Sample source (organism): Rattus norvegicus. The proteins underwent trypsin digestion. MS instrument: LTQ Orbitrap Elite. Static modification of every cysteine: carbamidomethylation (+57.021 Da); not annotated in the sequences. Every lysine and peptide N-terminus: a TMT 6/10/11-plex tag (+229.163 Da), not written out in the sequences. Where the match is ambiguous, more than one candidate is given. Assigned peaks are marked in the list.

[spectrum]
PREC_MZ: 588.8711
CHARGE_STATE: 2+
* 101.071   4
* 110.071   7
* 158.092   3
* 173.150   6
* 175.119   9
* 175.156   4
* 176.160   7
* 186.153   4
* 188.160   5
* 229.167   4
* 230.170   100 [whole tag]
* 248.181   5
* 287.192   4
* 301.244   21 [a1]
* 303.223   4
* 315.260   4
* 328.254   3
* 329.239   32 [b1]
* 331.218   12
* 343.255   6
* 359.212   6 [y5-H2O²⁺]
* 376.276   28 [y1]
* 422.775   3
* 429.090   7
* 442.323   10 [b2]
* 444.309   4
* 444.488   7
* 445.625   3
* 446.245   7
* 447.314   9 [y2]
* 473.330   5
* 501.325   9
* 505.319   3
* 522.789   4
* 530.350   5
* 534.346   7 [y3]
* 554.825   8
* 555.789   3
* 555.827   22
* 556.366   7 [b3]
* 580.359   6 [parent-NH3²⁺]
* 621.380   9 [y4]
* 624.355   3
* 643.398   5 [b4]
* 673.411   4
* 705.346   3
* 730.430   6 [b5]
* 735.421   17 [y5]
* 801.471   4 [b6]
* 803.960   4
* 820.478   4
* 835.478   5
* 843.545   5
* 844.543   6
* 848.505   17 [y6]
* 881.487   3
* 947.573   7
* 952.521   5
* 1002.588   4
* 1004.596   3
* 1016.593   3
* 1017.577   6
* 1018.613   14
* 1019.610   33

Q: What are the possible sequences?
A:
1) VINSSAK, 0.99

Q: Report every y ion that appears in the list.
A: y1, y2, y3, y4, y5 and y6.